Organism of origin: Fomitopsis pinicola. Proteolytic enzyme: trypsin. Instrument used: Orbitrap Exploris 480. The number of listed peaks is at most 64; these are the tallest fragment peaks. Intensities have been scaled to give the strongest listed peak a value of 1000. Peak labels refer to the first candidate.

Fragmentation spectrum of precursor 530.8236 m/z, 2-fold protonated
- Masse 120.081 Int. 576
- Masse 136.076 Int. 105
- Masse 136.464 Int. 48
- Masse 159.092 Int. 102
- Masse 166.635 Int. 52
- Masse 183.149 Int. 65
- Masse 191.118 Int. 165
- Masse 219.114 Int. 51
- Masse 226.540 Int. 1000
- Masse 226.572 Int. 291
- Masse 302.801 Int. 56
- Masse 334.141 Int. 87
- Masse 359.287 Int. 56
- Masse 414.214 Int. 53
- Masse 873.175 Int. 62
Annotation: 120.081: imm(F); 191.118: a2+; 219.114: b2+; 334.141: b3+
Hits:
  FADAILLAVK, weak, 60%
Neutral mass: 1059.633 Da